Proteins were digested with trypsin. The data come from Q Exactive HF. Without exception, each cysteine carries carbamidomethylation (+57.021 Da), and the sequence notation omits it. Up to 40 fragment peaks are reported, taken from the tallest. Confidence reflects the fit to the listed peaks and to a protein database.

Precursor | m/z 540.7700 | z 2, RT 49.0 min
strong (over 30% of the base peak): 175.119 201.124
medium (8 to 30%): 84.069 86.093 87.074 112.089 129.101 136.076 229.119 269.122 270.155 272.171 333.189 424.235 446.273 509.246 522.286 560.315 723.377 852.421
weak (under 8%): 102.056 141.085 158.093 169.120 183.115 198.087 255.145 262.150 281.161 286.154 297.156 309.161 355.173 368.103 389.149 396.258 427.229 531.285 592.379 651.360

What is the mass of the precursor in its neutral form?
In daltons, 1079.525, from (m/z − 1.00728) × 2.

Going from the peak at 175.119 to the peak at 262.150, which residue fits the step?
That is a gap of 87.031, so it matches serine (S) (residue mass 87.032).

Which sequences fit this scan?
DLEYNLASR
Reliability: 99%
Alternative assignments: none in contention

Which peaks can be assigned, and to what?
201.124 a2+; 175.119 y1+; 136.076 Y immonium; 229.119 b2+; 723.377 y6+; 560.315 y5+; 333.189 y3+; 852.421 y7+; 112.089 R-NH3 immonium; 446.273 y4+; 262.150 y2+; 158.093 y1-NH3+; 102.056 E immonium

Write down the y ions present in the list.
y1, y2, y3, y4, y5, y6 and y7.

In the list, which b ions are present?
b2.